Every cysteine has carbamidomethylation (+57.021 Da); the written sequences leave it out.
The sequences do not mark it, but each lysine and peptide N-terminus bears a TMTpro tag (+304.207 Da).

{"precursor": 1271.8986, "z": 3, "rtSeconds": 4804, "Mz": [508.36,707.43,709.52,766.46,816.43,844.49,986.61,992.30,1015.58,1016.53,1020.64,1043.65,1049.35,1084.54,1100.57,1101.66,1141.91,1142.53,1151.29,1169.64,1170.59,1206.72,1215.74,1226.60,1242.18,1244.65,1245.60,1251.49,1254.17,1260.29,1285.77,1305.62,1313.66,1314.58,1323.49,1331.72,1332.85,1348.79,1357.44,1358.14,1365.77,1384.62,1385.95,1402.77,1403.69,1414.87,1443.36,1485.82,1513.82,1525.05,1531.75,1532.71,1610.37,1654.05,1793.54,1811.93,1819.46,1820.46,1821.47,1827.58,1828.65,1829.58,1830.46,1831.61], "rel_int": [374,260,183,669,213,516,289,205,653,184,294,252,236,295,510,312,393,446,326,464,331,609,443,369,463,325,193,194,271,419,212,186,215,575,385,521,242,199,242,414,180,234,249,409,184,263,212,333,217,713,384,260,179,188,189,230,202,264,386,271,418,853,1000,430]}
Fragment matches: 508.36 y2 +GK, 709.52 y5 +GGS, 766.46 y6 +G, 986.61 y8 +GY, 1043.65 y9 +G, 1100.57 y10 +G, 1244.65 y12 +GS, 1331.72 y13 +S, 1402.77 y14 +A, 1531.75 y15 +E, 1485.82 y33^2, 707.43 b6, 844.49 b7 +H, 1015.58 b10 +GGG, 992.30 b21^2, 1020.64 b22^2 +G, 1049.35 b23^2 +G, 1141.91 b25^2 +GE, 1206.72 b26^2 +E, 1242.18 b27^2 +A, 1285.77 b28^2 +S, 1357.44 b30^2 +GS, 1385.95 b31^2 +G, 1414.87 b32^2 +G, 1443.36 b33^2 +G, 1525.05 b34^2 +Y, 1610.37 b37^2 +GGG, 1654.05 b38^2 +S, 1313.66 y13-H2O, 1384.62 y14-H2O, 1513.82 y15-H2O, 1348.79 b30-H2O^2, 816.43 a7, 1084.54 b11-H2O or y36^3, 1016.53 b10+i, 1101.66 y10+i, 1245.60 y12+i, 1332.85 y13+i, 1403.69 y14+i, 1532.71 y15+i
Sequence: GGSGGSHGGGSGFGGES(-h2o)GGSYGGGEEASGSGGGYGGGSGK
Probability: 35%
Could also be: GGSGGSHGGGSGFGGESGGS(-h2o)YGGGEEASGSGGGYGGGSGK (confidence 35%); GGSGGSHGGGSGFGGE(-h2o)SGGSYGGGEEASGSGGGYGGGSGK (confidence 5%); anything else (confidence 25%)
The doubt is over which residue is modified.

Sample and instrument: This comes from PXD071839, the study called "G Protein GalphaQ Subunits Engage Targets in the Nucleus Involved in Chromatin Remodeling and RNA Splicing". Organism: Homo sapiens. Digestion enzyme: trypsin. Instrument: Orbitrap Fusion (fragmentation by CID). MS2 resolution: low (0.5 m/z tolerance).